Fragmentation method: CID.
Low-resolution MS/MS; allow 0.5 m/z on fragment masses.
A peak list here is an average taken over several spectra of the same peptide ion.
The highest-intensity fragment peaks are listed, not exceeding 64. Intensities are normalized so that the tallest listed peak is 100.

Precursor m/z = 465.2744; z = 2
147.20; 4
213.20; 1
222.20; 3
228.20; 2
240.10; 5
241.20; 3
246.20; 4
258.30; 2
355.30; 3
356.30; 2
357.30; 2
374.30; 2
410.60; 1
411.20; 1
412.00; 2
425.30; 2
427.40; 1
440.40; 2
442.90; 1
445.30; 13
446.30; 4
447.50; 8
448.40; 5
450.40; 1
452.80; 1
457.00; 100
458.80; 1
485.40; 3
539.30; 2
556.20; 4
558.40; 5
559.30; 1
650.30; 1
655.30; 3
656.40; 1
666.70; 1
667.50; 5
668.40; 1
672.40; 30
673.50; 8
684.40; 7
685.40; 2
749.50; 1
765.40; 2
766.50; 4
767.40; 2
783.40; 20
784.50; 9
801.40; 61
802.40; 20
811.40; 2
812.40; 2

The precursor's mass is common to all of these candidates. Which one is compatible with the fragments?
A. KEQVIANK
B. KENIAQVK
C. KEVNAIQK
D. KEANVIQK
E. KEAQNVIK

B, namely KENIAQVK.

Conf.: 0.99
Peak assignments: 147.20 y1 | 240.10 b2-H2O | 246.20 y2 | 355.30 b3-NH3 | 374.30 y3 | 445.30 y4 | 446.30 y4+i | 485.40 b4 | 539.30 b5-NH3 | 556.20 b5 | 558.40 y5 | 559.30 y5+i | 655.30 y6-NH3 | 667.50 b6-NH3 | 668.40 b6-NH3+i | 672.40 y6 | 673.50 y6+i | 684.40 b6 | 685.40 b6+i | 766.50 b7-NH3 | 767.40 b7-NH3+i | 783.40 b7 | 784.50 b7+i | 801.40 y7 | 802.40 y7+i